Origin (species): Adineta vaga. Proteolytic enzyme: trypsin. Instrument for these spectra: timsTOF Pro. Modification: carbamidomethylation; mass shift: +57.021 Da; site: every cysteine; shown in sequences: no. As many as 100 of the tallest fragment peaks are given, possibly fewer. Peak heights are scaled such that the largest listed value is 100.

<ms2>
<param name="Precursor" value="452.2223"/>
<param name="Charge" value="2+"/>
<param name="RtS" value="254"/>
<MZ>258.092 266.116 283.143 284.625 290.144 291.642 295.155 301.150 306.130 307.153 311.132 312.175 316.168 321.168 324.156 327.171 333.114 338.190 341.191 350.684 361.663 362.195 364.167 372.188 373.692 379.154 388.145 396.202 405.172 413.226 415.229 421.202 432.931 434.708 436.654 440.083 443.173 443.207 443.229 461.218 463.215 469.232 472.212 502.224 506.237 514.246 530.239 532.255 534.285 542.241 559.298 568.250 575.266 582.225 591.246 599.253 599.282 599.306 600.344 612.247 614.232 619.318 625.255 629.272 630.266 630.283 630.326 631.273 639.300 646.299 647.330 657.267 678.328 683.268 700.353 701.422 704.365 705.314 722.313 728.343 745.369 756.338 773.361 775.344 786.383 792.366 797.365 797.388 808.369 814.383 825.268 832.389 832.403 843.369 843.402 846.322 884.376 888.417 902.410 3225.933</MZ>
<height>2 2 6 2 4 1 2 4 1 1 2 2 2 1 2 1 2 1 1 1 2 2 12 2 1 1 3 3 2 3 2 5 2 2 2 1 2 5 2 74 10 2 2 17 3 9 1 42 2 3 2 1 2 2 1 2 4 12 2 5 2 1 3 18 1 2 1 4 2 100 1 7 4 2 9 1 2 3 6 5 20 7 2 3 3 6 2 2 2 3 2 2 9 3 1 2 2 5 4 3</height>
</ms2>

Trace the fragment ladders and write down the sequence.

A neutral mass of 902.430 Da follows from the precursor at m/z 452.2223 with charge 2+.

y ladder, read from the C-terminal end, beginning with water plus a proton (19.018):
y? 364.167: +345.149 = an open gap
y? 461.218: +97.051 = P
y? 532.255: +71.037 = A
y? 646.299: +114.044 = N
y? 745.369: +99.070 = V
y? 832.403: +87.034 = S
Step from the last y ion to MH+: 71.03 = A

The b ions, taken from the N-terminus, build up from a proton (1.007):
b? 372.188: +371.181 = an open gap
b? 443.229: +71.041 = A

Partial sequence: ASVNAP[345.149].

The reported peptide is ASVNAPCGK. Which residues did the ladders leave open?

345.149: C[+57.0215]GK, 345.147 by calculation
Its calculated mass is 902.428 Da, and the precursor gives 902.430.

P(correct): 99%
Fragment annotation:
- int. PC, 258.092
- int. NAP, 283.143
- int. SVN, 301.150
- y_3, 364.167
- b_4, 372.188
- a_5, 415.229
- int. NAPC, 443.173
- y_4-18, 443.207
- b_5, 443.229
- y_4, 461.218
- y_5, 532.255
- y_6-17, 629.272
- y_6, 646.299
- y_7-17, 728.343
- y_7, 745.369
- y_8-18, 814.383
- y_8, 832.403